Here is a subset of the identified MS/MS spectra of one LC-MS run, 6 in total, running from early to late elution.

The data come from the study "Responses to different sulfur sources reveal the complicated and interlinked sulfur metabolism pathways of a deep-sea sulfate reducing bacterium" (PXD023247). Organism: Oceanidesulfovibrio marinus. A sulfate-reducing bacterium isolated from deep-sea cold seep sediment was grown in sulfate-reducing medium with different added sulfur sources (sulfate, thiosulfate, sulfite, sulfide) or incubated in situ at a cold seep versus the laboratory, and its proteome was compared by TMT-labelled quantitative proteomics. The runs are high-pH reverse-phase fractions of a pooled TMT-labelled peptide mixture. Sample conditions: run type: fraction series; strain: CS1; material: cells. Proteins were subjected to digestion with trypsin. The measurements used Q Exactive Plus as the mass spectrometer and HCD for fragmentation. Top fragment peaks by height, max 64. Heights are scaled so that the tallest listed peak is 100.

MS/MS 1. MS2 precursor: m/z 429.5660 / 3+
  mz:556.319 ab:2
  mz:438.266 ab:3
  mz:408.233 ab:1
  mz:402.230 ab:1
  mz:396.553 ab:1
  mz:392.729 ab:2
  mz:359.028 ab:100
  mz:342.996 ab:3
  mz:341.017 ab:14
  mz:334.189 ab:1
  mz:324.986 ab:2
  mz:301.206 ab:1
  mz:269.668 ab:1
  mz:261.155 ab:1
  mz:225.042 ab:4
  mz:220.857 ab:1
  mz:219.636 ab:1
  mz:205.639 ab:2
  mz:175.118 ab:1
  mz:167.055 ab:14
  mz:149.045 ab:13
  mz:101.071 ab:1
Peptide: [TMT6plex]-AHTQQGLM[Oxidation]R [90%]
Taxon: Oceanidesulfovibrio marinus; Stretches of unproven order: T3-Q4, Q5-M8
Fragment matches: Q immonium 101.071, y1 175.118, b2^2 219.636, b3-H2O^2 261.155, b1 301.206, b4^2 334.189, precursor-CH4SO^3 408.233, b2 438.266, y5-CH4SO 556.319

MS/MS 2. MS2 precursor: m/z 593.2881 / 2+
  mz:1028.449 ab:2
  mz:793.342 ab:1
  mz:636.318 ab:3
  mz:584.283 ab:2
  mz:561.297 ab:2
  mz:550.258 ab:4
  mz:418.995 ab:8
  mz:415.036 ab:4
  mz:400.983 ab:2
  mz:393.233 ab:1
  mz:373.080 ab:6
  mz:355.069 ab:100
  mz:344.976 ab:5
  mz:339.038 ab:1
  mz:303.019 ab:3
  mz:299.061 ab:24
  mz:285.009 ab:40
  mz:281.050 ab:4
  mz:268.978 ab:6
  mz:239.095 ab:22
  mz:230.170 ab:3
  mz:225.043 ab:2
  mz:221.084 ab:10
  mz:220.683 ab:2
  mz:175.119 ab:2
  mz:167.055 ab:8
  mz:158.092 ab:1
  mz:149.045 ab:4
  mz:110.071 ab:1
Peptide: [TMT6plex]-YAGDSSGSGR [90%]
Stretches of unproven order: A2-D4, S5-G9
Fragment matches: y1-NH3 158.092, y1 175.119, whole tag 230.170, b1 393.233, y6 550.258, precursor-H2O^2 584.283, b4 636.318, y9 793.342

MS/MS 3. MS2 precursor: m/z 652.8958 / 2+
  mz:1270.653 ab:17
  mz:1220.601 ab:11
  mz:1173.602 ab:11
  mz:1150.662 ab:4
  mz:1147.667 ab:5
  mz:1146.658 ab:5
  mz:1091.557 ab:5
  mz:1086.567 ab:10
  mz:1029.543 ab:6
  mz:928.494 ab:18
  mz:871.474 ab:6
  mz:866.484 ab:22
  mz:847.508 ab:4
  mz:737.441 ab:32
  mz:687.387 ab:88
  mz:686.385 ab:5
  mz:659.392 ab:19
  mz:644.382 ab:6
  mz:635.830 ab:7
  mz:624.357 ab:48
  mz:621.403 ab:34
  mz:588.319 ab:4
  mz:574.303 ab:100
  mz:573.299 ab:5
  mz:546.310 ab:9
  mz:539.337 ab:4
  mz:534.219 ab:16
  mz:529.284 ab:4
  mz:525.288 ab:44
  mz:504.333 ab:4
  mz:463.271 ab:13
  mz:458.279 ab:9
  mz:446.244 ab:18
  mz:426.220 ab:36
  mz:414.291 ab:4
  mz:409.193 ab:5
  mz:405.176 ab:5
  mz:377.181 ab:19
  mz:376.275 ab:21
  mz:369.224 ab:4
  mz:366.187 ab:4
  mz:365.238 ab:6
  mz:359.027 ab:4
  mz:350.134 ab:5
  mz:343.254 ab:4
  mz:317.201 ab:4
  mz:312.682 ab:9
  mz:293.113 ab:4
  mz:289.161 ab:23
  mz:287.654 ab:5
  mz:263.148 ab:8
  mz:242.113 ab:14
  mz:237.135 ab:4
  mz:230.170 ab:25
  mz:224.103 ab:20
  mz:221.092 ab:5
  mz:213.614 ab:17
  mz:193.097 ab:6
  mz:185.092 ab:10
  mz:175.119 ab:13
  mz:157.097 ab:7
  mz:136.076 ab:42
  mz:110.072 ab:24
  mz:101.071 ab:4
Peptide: [TMT6plex]-LDTLEQK[TMT6plex] [90%]
Stretches of unproven order: T3-E5
Fragment matches: Q immonium 101.071, whole tag 230.170, b1 343.254, y1 376.275, b2 458.279, y2 504.333, precursor-NH3^2 644.382, y5 847.508

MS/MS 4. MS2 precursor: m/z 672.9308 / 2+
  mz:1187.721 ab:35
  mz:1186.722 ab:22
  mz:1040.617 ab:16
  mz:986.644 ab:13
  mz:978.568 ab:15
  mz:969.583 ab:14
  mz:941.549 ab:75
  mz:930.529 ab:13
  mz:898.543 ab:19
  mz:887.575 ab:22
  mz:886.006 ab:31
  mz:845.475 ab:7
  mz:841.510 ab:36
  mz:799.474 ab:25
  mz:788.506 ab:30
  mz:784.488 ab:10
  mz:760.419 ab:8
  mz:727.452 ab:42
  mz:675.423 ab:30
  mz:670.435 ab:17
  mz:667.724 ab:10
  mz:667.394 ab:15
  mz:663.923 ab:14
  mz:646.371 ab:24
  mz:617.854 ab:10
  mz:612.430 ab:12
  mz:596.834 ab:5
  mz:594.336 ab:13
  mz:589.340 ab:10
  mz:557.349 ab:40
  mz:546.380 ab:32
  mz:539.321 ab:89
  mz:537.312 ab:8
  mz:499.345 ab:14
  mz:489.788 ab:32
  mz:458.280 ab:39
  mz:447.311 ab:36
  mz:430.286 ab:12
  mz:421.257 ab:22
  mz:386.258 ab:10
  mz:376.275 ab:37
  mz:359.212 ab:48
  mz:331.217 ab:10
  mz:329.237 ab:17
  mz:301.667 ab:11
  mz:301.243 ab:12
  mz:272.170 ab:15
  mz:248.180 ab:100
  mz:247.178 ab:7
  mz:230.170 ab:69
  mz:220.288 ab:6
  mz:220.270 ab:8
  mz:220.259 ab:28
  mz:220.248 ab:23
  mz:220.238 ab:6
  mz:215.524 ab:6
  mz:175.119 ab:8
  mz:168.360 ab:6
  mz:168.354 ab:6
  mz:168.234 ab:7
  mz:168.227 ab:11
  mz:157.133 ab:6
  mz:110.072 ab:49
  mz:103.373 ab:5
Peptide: [TMT6plex]-EVVLEVAK[TMT6plex] [99%]
Taxon: Oceanidesulfovibrio marinus; Stretches of unproven order: none
Fragment matches: whole tag 230.170, a1 331.217, b1 359.212, y1 376.275, a2 430.286, y2 447.311, b2 458.280, y3 546.380, b3 557.349, precursor-H2O^2 663.923, b4 670.435, y4 675.423, y5 788.506, b5 799.474, y6 887.575, b6 898.543, b7 969.583, y7 986.644

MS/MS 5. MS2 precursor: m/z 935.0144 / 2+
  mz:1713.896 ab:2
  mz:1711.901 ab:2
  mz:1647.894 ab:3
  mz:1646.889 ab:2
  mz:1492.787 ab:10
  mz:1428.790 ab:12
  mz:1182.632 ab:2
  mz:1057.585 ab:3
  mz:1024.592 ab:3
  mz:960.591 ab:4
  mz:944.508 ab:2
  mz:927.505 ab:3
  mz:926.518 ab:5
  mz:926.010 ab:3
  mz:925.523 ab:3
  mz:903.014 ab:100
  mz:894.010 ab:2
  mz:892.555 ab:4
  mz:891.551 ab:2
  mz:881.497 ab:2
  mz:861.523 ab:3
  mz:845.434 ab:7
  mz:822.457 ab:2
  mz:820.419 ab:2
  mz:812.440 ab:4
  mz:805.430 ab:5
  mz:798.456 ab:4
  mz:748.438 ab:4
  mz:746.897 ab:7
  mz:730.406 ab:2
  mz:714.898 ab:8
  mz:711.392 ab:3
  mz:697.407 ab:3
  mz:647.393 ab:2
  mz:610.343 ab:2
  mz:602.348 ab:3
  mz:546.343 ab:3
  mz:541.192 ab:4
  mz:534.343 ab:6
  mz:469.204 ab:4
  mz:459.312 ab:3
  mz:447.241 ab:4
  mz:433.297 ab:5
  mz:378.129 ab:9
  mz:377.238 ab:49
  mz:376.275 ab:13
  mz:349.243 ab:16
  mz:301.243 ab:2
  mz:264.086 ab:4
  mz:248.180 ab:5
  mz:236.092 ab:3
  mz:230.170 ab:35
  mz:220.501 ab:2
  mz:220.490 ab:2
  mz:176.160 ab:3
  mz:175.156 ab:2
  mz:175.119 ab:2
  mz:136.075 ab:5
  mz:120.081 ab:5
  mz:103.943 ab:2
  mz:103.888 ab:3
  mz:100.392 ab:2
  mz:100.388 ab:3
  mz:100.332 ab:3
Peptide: [TMT6plex]-FPGAQDVLTTSM[Oxidation]K[TMT6plex] [99%]
Taxon: Oceanidesulfovibrio marinus; Stretches of unproven order: P2-A4, S11-M12
Fragment matches: F immonium 120.081, whole tag 230.170, a1 349.243, y1 376.275, b1 377.238, y2-CH4SO 459.312, int(PGAQD) 469.204, y3-CH4SO 546.343, b4 602.348, y3 610.343, y4-CH4SO 647.393, y4 711.392, y12-CH4SO^2 714.898, b5 730.406, y12^2 746.897, y5-CH4SO 748.438, y5 812.440, b6 845.434, y6-CH4SO 861.523, precursor-CH4SO^2 903.014, y6 925.523, precursor-H2O^2 926.010, precursor-H2O^2 13C 926.518, b7 944.508, y7-CH4SO 960.591, y7 1024.592, b8 1057.585, y12-CH4SO 1428.790, y12 1492.787

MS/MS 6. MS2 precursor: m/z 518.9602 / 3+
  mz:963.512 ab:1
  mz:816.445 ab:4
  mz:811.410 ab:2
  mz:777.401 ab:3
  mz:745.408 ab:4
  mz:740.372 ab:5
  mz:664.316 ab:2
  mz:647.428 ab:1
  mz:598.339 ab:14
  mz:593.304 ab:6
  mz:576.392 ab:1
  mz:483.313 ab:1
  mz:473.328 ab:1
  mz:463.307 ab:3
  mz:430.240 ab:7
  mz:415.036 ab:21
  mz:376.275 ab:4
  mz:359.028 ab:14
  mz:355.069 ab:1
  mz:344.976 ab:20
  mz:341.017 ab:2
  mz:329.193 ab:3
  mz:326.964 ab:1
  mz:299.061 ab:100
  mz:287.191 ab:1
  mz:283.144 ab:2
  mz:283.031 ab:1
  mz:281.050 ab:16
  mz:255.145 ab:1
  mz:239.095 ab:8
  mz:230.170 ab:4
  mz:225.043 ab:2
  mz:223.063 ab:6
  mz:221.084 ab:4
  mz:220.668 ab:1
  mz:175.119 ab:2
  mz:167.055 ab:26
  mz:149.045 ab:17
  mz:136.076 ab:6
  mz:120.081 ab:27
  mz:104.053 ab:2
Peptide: [TMT6plex]-SMSELMALSK[TMT6plex] [90%]
Taxon: Oceanidesulfovibrio marinus; Stretches of unproven order: S1-E4
Fragment matches: M immonium 104.053, whole tag 230.170, y1 376.275, y2 463.307, y3 576.392, y4 647.428, b4 664.316, b5 777.401
Looks chimeric with: [TMT6plex]-GPVDFAFYTGPR, 3+, precursor 519.28. Ions: y1 175.119, y3 329.193, y4 430.240, b3 483.313, y5 593.304, b4 598.339, y6 740.372, b5 745.408, y7 811.410, b6 816.445, b7 963.512